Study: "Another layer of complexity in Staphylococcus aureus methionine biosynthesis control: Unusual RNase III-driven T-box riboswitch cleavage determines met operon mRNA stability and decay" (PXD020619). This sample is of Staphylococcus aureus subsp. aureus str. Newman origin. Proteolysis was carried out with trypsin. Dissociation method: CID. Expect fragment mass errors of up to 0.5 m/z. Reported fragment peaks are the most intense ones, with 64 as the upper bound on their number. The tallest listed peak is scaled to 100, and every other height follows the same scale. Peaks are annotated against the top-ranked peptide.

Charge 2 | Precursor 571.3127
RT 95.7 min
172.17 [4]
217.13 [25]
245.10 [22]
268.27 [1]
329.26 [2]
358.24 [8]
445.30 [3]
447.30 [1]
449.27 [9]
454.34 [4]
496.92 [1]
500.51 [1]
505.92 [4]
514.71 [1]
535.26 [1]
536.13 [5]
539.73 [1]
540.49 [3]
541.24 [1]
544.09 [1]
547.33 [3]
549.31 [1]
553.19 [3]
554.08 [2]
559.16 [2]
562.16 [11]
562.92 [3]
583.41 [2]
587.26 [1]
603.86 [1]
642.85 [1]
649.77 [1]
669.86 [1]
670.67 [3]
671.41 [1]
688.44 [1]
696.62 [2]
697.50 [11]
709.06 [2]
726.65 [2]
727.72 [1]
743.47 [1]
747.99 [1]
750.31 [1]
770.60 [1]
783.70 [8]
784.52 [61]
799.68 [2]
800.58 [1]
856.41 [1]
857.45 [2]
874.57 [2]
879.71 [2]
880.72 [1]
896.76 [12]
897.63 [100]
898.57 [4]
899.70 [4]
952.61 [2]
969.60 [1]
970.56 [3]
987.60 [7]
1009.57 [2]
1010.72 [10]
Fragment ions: {"a2": 217.13, "b2": 245.10, "b3": 358.24, "b4": 445.30, "y7++": 449.27, "y3": 454.34, "y8++": 505.92, "precursor-H2O++": 562.16, "y4": 583.41, "y5": 697.50, "y6": 784.52, "b7": 874.57, "y7": 897.63, "y7 M+1": 898.57, "b8-NH3": 970.56, "b8": 987.60, "y8": 1010.72}
Call: MLISNEWLK(+8) (high, 99%)
PTMs: a heavy SILAC label on K9 | Theoretical neutral mass: 1140.6093 Da | Mass error: +1.4 ppm | Backbone bonds with an ion: 8 of 8 | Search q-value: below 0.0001